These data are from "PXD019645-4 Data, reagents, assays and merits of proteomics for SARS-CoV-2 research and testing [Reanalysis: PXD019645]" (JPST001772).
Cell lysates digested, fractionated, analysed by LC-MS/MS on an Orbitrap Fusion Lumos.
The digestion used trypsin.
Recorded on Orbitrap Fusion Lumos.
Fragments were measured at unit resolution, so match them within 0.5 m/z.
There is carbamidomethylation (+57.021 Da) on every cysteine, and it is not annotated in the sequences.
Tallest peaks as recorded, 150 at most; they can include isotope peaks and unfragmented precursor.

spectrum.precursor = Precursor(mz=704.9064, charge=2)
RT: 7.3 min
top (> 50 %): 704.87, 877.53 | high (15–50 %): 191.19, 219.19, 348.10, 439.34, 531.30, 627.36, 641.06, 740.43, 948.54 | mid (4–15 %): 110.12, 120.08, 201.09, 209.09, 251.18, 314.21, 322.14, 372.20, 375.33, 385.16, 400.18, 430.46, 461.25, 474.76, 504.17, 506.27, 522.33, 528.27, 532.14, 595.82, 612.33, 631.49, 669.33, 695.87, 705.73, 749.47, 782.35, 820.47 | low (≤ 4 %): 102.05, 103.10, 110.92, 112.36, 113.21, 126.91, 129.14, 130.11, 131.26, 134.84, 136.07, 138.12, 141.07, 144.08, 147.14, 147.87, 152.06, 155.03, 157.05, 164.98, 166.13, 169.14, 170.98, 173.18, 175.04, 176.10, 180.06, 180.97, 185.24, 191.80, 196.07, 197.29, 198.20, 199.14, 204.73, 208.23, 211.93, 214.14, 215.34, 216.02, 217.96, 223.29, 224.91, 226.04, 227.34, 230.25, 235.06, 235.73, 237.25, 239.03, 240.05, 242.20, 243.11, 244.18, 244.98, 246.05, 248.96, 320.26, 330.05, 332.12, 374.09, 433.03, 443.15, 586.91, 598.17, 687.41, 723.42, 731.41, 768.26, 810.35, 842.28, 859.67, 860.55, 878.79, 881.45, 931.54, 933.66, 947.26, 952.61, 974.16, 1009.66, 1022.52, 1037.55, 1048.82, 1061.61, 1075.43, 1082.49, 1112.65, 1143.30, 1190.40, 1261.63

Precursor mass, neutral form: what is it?
1407.798 Da = 2 × (m/z − 1.00728).

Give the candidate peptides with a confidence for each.
FAELAHLVRPQK (99%)

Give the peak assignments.
m/z 110.12: immonium H
m/z 129.14: y1-H2O
m/z 130.11: y1-NH3
m/z 147.14: y1
m/z 191.19: a2
m/z 201.09: b2-H2O
m/z 219.19: b2
m/z 320.26: a3
m/z 330.05: b3-H2O
m/z 348.10: b3
m/z 372.20: y3
m/z 439.34: y7^2
m/z 443.15: b4-H2O
m/z 461.25: b4
m/z 474.76: y8^2
m/z 504.17: a5
m/z 528.27: y4
m/z 531.30: y9^2
m/z 586.91: y10-H2O^2
m/z 595.82: y10^2
m/z 627.36: y5
m/z 631.49: y11^2
m/z 669.33: b6
m/z 695.87: p-H2O^2
m/z 723.42: y6-NH3
m/z 740.43: y6
m/z 782.35: b7
m/z 860.55: y7-NH3
m/z 877.53: y7
m/z 881.45: b8
m/z 948.54: y8
m/z 1061.61: y9